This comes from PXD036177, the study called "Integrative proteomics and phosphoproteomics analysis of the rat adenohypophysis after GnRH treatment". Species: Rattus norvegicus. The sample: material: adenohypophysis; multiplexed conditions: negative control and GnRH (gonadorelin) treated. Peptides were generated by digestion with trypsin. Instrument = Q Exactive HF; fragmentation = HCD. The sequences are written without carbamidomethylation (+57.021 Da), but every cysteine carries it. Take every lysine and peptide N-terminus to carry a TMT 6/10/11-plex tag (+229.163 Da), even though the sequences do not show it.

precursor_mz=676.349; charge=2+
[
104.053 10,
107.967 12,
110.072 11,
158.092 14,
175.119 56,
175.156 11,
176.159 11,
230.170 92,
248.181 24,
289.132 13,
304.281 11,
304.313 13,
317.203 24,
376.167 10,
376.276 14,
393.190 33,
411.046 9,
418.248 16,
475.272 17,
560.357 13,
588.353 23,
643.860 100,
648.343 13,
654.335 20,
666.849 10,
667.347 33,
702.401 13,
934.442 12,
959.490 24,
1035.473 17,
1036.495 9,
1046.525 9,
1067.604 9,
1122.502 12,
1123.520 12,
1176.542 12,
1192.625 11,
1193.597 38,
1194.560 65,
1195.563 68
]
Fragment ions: 175.12: y1 +R, 393.19: y3 +SM, 934.44: y8, 1035.47: y9 +T, 317.20: b1 +S, 418.25: b2 +T, 475.27: b3 +G, 588.35: b4 +I, 702.40: b5 +N, 959.49: b7 +QE, 1046.53: b8 +S, 158.09: y1-NH3, 289.13: y2-NH3, 376.17: y3-NH3, 560.36: a4, 667.35: precursor-H2O^2+, 104.05: imm. M, 230.17: cleaved tag
Possible sequences:
  STGINQESMR | confident, 99%
Modifications: only the fixed ones
Formula: C51[13C]4H95N16[15N]O20S
Monoisotopic mass: 1350.6765 Da
Matched intensity: 46%
Bond coverage: 8 of 9
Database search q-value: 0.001
Protein's organism: Rattus norvegicus
Neutral mass: 1350.683 Da
Cleavage: one end was not made by the enzyme